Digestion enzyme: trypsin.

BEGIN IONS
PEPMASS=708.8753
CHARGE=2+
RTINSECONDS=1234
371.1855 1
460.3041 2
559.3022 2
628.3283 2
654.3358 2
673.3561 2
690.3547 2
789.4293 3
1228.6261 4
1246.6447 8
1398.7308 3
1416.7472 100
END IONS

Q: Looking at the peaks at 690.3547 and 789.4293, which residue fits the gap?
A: The distance between the peaks is 99.0746, which fits the residue mass of valine (V), 99.0684.

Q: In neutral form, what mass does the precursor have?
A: 1415.736 Da, found by subtracting 1.00728 from the m/z and multiplying the difference by 2.

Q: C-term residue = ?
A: Lysine (K).

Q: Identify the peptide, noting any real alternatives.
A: AVEAEKVDDLTVK
Confidence: confident, 99%

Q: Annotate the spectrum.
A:
mz,ion
460.3041,y4
690.3547,y6
789.4293,y7
559.3022,y10++
1246.6447,y11
673.3561,y12++
371.1855,b4
628.3283,b6
1228.6261,y11-H2O
1416.7472,prec

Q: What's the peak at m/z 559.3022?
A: The peak at m/z 559.3022 comes from y10++, that is, the last 10 residues (AEKVDDLTVK), charge 2+.

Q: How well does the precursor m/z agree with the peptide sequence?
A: Taking 708.8827 as the calculated m/z, the error equals -10.4 ppm.

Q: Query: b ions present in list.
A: b4 and b6.